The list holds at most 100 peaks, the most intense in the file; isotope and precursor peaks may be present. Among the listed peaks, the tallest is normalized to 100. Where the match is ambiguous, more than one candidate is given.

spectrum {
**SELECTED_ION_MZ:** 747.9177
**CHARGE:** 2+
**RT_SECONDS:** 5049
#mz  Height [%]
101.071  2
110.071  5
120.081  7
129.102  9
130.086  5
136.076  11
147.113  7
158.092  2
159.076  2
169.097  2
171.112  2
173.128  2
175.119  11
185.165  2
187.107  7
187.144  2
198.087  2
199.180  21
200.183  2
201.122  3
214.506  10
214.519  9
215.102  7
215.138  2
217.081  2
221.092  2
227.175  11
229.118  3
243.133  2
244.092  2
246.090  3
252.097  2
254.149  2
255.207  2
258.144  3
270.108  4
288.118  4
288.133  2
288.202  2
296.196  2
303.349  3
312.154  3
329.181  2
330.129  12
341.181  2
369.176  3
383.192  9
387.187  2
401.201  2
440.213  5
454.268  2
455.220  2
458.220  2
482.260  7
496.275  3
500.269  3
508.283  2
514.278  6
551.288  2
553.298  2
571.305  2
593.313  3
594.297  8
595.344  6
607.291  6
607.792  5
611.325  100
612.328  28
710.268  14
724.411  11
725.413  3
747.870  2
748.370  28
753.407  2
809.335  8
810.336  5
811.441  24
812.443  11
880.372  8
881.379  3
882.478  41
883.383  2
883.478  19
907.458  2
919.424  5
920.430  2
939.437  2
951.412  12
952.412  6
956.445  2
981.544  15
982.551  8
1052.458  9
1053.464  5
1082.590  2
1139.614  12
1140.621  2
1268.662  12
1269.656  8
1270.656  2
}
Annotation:
101.071 imm(Q)
158.092 y1-NH3+
175.119 y1+
199.180 a2+
200.183 a2+ M+1
227.175 b2+
258.144 int(ASV)
270.108 int(EGT-H2O)
288.118 int(EGT)
401.201 int(IEGT)
496.275 b5-H2O+
594.297 y6-NH3+
611.325 y6+
612.328 y6+ M+1
1082.590 y11+
1139.614 y12+
1140.621 y12+ M+1
1268.662 y13+
1269.656 y13+ M+1
1270.656 y13+ M+2
Top candidate: LIEGTIASVPPQGGR, secure
Mods: none
Chemical formula: C65H111N19O21
Matched intensity: 34%
Bond coverage: 5 of 14
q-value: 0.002

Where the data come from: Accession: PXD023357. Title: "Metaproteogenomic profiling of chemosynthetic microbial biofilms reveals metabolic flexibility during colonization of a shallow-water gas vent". Conditions of this sample: organism: microbial mat metagenome (Epsilon- and Gammaproteobacteria); material: filamentous microbial biofilm; setting: shallow-water marine gas vent, about 3 m depth; extract: total protein, Laemmli buffer and urea, in-gel trypsin digest; method: label-free nanoLC-MS/MS, C18, Q Exactive HF, data-dependent acquisition. Proteolysis: trypsin.